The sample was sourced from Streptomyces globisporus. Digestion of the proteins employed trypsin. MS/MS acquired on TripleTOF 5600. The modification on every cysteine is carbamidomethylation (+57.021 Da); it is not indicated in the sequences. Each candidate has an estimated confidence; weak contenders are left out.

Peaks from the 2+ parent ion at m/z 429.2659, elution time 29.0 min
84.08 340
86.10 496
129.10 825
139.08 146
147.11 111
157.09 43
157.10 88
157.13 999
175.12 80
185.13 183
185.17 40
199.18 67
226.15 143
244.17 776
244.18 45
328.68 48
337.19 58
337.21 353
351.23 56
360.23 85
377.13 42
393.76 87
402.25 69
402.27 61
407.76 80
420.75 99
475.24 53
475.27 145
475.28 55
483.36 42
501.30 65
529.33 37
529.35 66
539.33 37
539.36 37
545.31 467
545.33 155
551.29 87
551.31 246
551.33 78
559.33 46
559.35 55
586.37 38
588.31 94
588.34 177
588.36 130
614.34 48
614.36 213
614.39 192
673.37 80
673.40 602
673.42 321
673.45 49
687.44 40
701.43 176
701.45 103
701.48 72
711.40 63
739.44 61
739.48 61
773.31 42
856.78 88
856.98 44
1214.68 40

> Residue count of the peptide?
8 amino acid residues.

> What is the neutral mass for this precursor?
In daltons, 856.517, from (m/z − 1.00728) × 2.

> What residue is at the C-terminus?
Residue: lysine (K).

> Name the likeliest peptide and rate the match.
AIKGMIPK
Estimated probability: 0.90

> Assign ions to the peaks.
a(2) at 157.13 | y(1)-H2O at 129.10 | y(2) at 244.17 | imm L/I at 86.10 | y(5) at 545.31 | y(6)^2 at 337.21 | imm K-NH3 at 84.08 | y(6) at 673.42 | b(6) at 614.36 | b(2) at 185.13 | prec-NH3^2 at 420.75 | y(7)^2 at 393.76

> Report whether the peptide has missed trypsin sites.
The sequence shows 1: after K3.

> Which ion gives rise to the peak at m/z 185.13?
Identity of m/z 185.13: b(2) - the first 2 residues (AI), charge 1+.